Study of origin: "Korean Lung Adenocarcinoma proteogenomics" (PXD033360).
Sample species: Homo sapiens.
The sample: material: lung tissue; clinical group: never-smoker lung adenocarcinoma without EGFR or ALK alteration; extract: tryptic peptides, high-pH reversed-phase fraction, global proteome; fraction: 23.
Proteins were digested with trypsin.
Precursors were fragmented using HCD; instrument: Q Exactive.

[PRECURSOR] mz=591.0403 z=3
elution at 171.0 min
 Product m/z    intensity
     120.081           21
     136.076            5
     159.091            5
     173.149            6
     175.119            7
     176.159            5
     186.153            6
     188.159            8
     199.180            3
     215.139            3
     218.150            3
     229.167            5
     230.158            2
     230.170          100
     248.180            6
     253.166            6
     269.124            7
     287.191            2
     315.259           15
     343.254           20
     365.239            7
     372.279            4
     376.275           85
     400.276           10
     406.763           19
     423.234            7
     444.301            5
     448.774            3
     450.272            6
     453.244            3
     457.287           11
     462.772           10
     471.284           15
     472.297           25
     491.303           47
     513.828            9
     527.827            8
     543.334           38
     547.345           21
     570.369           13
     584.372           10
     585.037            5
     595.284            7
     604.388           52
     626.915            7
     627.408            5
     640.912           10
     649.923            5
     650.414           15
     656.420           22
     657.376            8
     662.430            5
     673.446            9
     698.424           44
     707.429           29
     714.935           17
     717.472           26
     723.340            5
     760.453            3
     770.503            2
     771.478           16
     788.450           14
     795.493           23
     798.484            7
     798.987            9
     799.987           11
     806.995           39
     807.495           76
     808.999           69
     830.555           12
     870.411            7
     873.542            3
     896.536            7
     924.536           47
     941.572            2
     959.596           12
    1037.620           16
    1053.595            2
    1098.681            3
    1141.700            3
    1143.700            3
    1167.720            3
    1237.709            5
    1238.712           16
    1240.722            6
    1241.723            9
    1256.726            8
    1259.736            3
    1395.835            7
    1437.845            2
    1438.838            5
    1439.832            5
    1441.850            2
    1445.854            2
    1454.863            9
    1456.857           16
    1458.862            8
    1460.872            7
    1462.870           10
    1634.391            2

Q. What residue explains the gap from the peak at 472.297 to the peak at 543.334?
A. A gap of 71.037 fits alanine (A), residue mass 71.037.

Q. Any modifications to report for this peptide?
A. Yes, it has a TMT 6/10/11-plex tag on the N-terminus and a TMT 6/10/11-plex tag on K11.

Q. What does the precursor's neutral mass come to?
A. Multiplying (m/z − 1.00728) by 3 gives a neutral mass of 1770.099 Da.

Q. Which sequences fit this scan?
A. {"(+229.16)-IEALRELLLDK(+229.16)": "almost certain, 99%"}

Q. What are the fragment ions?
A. tag ion 230.17; a1 315.26; b1 343.25; y1 376.28; b5^2 406.76; a2 444.30; b6-NH3^2 462.77; b6^2 471.28; b2 472.30; y2 491.30; b7^2 527.83; b3 543.33; b8^2 584.37; precursor-H2O^3 585.04; y3 604.39; b9^2 640.91; y9^2 650.41; b4 656.42; b10^2 698.42; y10^2 714.94; y4 717.47; b5-NH3 795.49; y5 830.56; b6-NH3 924.54; y6 959.60; b7-NH3 1037.62; y7-NH3 1098.68; b8 1167.72; b10 1395.84